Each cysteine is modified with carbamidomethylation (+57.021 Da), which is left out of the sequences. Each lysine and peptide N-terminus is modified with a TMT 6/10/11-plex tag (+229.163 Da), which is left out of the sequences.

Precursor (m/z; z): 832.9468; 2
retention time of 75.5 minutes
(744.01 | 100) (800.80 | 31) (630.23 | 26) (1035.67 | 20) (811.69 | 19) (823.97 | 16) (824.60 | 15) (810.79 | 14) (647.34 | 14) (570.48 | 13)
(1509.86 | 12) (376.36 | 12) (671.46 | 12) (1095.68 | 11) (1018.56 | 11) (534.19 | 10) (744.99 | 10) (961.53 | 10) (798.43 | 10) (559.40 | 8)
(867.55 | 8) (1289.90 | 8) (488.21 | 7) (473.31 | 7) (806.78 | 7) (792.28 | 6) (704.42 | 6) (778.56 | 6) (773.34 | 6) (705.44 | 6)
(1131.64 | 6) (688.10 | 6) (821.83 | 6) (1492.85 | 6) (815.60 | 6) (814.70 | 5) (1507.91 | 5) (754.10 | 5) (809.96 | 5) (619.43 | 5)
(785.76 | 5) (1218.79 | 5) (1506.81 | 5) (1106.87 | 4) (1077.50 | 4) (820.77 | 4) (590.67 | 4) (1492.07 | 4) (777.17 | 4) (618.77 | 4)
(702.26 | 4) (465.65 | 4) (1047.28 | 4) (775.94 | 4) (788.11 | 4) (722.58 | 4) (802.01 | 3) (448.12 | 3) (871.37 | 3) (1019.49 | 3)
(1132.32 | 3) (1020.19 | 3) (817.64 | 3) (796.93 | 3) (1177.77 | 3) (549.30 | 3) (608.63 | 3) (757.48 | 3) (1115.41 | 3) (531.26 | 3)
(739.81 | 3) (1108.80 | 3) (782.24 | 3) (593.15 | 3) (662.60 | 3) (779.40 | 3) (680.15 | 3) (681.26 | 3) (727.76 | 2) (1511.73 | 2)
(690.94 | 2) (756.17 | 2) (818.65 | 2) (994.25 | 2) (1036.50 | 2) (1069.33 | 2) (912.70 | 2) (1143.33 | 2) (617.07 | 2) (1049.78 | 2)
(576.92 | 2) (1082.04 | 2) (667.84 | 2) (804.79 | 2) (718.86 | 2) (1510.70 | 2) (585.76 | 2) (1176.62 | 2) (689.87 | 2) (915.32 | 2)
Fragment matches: 376.36 is y(1) +K; 961.53 is y(6); 1018.56 is y(7) +G; 1131.64 is y(8) +L; 534.19 is b(3) +GCS; 647.34 is b(4) +L; 704.42 is b(5) +G; 1176.62 is b(9); 619.43 is a(4); 823.97 is parent-H2O²⁺; 1019.49 is y(7)+i
Candidates: {"GCSLGPNCTLK": "90%"}
Modifications: only the fixed ones; Calculated monoisotopic mass: 1663.8791 Da; Error: -0.1 ppm; Intensity explained: 14%; Bonds covered: 5 of 10; Source protein: Translation initiation factor eIF2B subunit gamma (PAPYR_3727, A0ABQ8ULD3); Taxon: Paratrimastix pyriformis; Stretches of unproven order: G1-S3, P6-T9

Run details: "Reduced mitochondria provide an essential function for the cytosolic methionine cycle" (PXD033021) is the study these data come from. Taxonomy: Paratrimastix pyriformis. Conditions of this sample: material: cells; tmt channels: differential centrifugation subcellular fractions (LOPIT). Proteins were subjected to digestion with trypsin. Spectra from Orbitrap Fusion, fragmentation method CID. The fragment scans are low resolution (about ±0.5 m/z).